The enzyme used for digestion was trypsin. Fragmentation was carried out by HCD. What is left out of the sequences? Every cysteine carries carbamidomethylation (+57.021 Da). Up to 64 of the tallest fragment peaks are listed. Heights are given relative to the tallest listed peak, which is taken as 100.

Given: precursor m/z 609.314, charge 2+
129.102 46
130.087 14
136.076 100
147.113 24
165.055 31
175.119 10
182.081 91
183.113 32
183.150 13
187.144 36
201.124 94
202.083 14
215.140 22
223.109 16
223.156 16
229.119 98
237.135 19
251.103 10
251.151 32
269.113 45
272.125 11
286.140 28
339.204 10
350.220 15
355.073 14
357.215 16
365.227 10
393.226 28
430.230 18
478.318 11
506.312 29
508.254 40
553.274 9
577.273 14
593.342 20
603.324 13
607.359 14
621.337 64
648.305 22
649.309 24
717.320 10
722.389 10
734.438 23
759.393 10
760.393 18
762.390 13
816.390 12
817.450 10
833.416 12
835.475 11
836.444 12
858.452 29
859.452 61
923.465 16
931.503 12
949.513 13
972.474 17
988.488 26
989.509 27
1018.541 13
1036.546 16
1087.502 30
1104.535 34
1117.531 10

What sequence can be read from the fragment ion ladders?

With m/z 609.314 and charge 2+, the precursor has a neutral mass of 1216.613 Da.

Take water plus a proton (19.018) as the start and read the y series from the C-terminus:
y1 182.081: +163.063 = Y
y2 269.113: +87.032 = S
y(n) 833.416: +564.303 = unidentified residues
y(n) 989.509: +156.093 = possibly R, or G + V
y(n) 1104.535: +115.026 = D
Subtracting the last y ion from MH+: 113.09 = L/I

In the b series, reading runs from the N-terminus and begins at a proton (1.007):
b2 229.119: +228.112 = possibly D + L/I, or E + V, or M + P
b3 286.140: +57.021 = G
b(n) 621.337: +335.197 = unidentified residues
b(n) 835.475: +214.138 = possibly L/I + T
b(n) 949.513: +114.038 = N
b(n) 1036.546: +87.033 = S
From the final b ion to the whole peptide (MH+ minus water): 163.06 = Y

Joining the ladders at b 286.140 and y 833.416: 99.07 = V
Joining the ladders at b 621.337 and y 833.416: 236.13 = possibly H + V

From these steps alone: LDGV{236.13}{214.138}NSY. Mass does not tell L from I, so L stands for either.

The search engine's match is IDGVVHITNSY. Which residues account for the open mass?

VH accounts for the 236.13 gap (calc. 236.127).
IT accounts for the 214.138 gap (calc. 214.132).
Its calculated mass is 1216.609 Da, and the precursor gives 1216.613.

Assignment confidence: very strong
Labelled peaks: [(182.081, "y1 +Y"), (269.113, "y2 +S"), (833.416, "y7"), (989.509, "y9 +GV"), (1104.535, "y10 +D"), (229.119, "b2 +ID"), (286.140, "b3 +G"), (621.337, "b6 +VVH"), (835.475, "b8 +IT"), (949.513, "b9 +N"), (1036.546, "b10 +S"), (251.103, "y2-H2O"), (717.320, "y6-NH3"), (816.390, "y7-NH3"), (972.474, "y9-NH3"), (1087.502, "y10-NH3"), (603.324, "b6-H2O"), (931.503, "b9-H2O"), (1018.541, "b10-H2O"), (201.124, "a2"), (593.342, "a6"), (187.144, "IT-CO internal"), (202.083, "NS internal"), (215.140, "IT internal"), (223.156, "HI-CO internal"), (237.135, "VH internal"), (251.151, "HI internal"), (272.125, "DGV internal"), (350.220, "VHI internal"), (393.226, "GVVH internal"), (136.076, "imm Y")]